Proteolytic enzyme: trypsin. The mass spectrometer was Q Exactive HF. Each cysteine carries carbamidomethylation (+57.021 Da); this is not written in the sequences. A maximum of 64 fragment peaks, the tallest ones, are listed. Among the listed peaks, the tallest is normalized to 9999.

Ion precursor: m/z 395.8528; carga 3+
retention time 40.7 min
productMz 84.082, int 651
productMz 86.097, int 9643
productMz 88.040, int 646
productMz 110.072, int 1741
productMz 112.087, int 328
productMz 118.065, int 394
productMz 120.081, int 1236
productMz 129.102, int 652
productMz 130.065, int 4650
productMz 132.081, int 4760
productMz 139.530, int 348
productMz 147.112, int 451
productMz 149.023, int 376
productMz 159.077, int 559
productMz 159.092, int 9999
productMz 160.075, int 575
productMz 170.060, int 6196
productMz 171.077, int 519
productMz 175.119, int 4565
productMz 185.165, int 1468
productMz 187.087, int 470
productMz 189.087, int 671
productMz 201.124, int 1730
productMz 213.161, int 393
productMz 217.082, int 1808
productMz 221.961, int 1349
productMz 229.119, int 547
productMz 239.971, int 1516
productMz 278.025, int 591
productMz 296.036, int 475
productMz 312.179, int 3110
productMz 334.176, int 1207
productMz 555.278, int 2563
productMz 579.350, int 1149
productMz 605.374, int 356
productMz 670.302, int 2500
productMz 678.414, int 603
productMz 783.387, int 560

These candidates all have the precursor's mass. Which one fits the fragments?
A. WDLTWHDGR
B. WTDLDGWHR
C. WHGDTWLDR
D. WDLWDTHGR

Candidate B: WTDLDGWHR. Number of matched b and y ions: 2 for A, 5 for B, 1 for C and 1 for D.

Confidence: near certain
Assignments: Imm-W 159.092, Imm-L/I 86.097, y1 175.119, y2 312.179, y4 555.278, y5 670.302, internal TD 217.082, Imm-H 110.072, internal DL-CO 201.124, internal TD-CO 189.087, Imm-D 88.040, y6 783.387, internal DL 229.119, Imm-R-NH3 112.087